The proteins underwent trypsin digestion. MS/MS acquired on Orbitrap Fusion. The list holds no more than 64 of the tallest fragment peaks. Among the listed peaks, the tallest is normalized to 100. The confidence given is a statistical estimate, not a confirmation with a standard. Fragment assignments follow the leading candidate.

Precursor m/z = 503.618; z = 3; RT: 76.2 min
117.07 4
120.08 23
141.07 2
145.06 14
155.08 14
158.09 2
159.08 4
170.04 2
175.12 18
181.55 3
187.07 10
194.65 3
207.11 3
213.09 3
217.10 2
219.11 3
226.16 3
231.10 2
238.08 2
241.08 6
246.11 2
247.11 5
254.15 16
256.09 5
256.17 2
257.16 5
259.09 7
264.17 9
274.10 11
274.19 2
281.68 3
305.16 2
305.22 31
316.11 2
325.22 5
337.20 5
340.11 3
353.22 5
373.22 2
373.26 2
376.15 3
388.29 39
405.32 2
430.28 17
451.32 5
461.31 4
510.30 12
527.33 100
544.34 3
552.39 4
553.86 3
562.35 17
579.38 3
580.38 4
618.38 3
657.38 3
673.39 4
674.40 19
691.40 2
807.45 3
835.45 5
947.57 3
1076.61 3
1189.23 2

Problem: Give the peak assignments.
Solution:
ion	m/z
a2	117.07
imm F	120.08
b2	145.06
internal PG	155.08
y1-NH3	158.09
internal GE-CO	159.08
y1	175.12
internal GE	187.07
internal EE-CO	231.10
internal EE-H2O	241.08
a3	246.11
internal PGV	254.15
b3-H2O	256.09
internal GVV	256.17
y2-NH3	257.16
internal EE	259.09
y5++	264.17
b3	274.10
y2	274.19
cleaved tag	305.22
internal GEE	316.11
internal PGVV	353.22
y3	373.26
y4	430.28
y5-NH3	510.30
y5	527.33
internal EK[TMTpro]-H2O	544.34
internal K[TMTpro]F-CO	552.39
y7++	553.86
internal EK[TMTpro]	562.35
internal K[TMTpro]F	580.38
y8++	618.38
y6-NH3	657.38
internal EEK[TMTpro]-H2O	673.39
y6	674.40
internal EEK[TMTpro]	691.40
a5	807.45
b5	835.45

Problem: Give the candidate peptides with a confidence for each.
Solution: SGEEK[TMTpro]FPGVVR (99%)